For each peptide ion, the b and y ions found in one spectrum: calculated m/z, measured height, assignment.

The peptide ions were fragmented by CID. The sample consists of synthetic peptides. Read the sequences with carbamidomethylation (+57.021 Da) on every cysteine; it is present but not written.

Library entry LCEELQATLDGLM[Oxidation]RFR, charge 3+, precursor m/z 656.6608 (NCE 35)
> 274.122;6 b2
> 313.166;1 y4 2+
> 322.187;1 y2
> 398.218;3 y6 2+
> 403.165;2 b3
> 455.732;1 y7 2+
> 478.288;1 y3
> 512.274;1 y8 2+
> 532.207;2 b4
> 562.798;2 y9 2+
> 598.316;4 y10 2+
> 625.324;1 y4
> 645.291;3 b5
> 718.888;10 y12 2+
> 738.408;1 y5
> 773.350;1 b6
> 783.409;17 y13 2+
> 795.429;2 y6
> 844.387;1 b7
> 847.930;100 y14 2+
> 910.456;1 y7
> 927.945;19 y15 2+
> 945.435;1 b8
> 1023.540;1 y8
> 1058.519;1 b9
> 1173.546;1 b10

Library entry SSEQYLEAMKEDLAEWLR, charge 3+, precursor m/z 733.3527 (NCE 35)
> 288.203;5 y2
> 302.166;2 y4 2+
> 304.114;2 b3
> 337.685;2 y5 2+
> 394.227;2 y6 2+
> 432.173;6 b4
> 474.282;28 y3
> 516.261;4 y8 2+
> 580.309;42 y9 2+
> 584.271;8 b10 2+
> 595.236;13 b5
> 603.325;53 y4
> 645.829;25 y10 2+
> 648.792;14 b11 2+
> 674.362;75 y5
> 681.348;47 y11 2+
> 706.306;53 b12 2+
> 708.320;36 b6
> 745.869;39 y12 2+
> 762.848;44 b13 2+
> 787.446;17 y6
> 798.367;25 b14 2+
> 802.411;44 y13 2+
> 837.362;13 b7
> 862.888;17 b15 2+
> 883.943;90 y14 2+
> 902.473;16 y7
> 908.400;15 b8
> 947.972;69 y15 2+
> 955.927;9 b16 2+
> 1012.469;100 b17 2+
> 1012.493;100 y16 2+
> 1031.516;22 y8
> 1039.440;19 b9
> 1159.611;1 y9
> 1167.535;3 b10
> 1290.651;1 y10
> 1296.578;1 b11
> 1361.688;1 y11
> 1411.605;4 b12
> 1490.731;1 y12
> 1524.689;1 b13
> 1595.726;1 b14

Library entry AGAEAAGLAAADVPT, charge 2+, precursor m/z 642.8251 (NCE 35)
> 200.103;1 b3
> 217.118;33 y2
> 316.187;4 y3
> 329.146;4 b4
> 400.183;4 b5
> 431.214;3 y4
> 471.220;7 b6
> 502.251;8 y5
> 528.241;5 b7
> 573.288;17 y6
> 641.325;1 b8
> 712.362;16 b9
> 757.409;2 y8
> 783.400;16 b10
> 814.430;7 y9
> 854.437;9 b11
> 885.468;5 y10
> 956.505;3 y11
> 969.464;8 b12
> 1068.532;100 b13
> 1085.547;1 y12
> 1156.584;1 y13
> 1165.585;2 b14
> 1213.606;1 y14

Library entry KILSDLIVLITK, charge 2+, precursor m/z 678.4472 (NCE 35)
> 242.186;8 b2
> 248.160;20 y2
> 355.270;7 b3
> 361.245;17 y3
> 392.252;2 b7 2+
> 400.286;3 y7 2+
> 441.787;4 b8 2+
> 442.302;5 b4
> 457.800;2 y8 2+
> 474.329;18 y4
> 498.329;5 b9 2+
> 501.316;1 y9 2+
> 554.871;4 b10 2+
> 557.329;15 b5
> 573.397;28 y5
> 605.394;14 b11 2+
> 614.400;10 y11 2+
> 670.413;99 b6
> 686.481;8 y6
> 783.497;19 b7
> 799.565;23 y7
> 882.566;27 b8
> 914.592;16 y8
> 995.650;30 b9
> 1001.624;42 y9
> 1108.734;42 b10
> 1114.708;100 y10
> 1209.782;20 b11
> 1227.792;52 y11